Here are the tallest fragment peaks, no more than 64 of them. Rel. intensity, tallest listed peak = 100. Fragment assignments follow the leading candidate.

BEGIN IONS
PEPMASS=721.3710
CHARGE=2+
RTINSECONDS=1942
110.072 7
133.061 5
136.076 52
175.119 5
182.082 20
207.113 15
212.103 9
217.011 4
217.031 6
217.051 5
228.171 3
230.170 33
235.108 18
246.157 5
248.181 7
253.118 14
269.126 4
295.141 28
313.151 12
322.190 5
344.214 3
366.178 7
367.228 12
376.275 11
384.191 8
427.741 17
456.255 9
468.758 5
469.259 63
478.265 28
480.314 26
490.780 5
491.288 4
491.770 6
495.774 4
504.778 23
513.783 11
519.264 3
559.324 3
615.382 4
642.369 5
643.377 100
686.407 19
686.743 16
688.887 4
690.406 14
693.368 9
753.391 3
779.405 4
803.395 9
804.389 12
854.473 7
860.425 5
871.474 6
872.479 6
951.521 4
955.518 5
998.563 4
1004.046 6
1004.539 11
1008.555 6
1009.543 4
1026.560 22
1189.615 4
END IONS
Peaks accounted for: {"182.082": "y1", "253.118": "y2", "367.228": "b1", "480.314": "b2", "643.377": "b3", "854.473": "b5", "427.741": "b5^2+", "955.518": "b6", "478.265": "b6^2+", "1026.560": "b7", "513.783": "b7^2+", "1189.615": "b8", "235.108": "y2-H2O", "469.259": "b6-H2O^2+", "1008.555": "b7-H2O", "504.778": "b7-H2O^2+", "615.382": "a3", "998.563": "a7", "212.103": "internal PN", "295.141": "internal PNT-H2O", "313.151": "internal PNT", "384.191": "internal PNTA", "110.072": "immonium H", "136.076": "immonium Y", "230.170": "tag ion"}
Call: [+229.1629]-HLYPNTAYAY, 99%
Molecular formula: C66[13C]4H97N14[15N]O18; Error: +2.4 ppm; Cleavages seen: 8 of 9; Source protein: DNA repair nuclease/redox regulator APEX1 (Apex1, P43138); Residues: 254-263; Observed mass: 1440.727 Da; Residues whose order the peaks leave open: P4-N5

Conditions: The sample under study is from Rattus norvegicus. Experimental condition: material: adenohypophysis; multiplexed conditions: negative control and GnRH (gonadorelin) treated. The proteins underwent trypsin digestion. For these measurements the instrument was Q Exactive HF and fragmentation was done by HCD.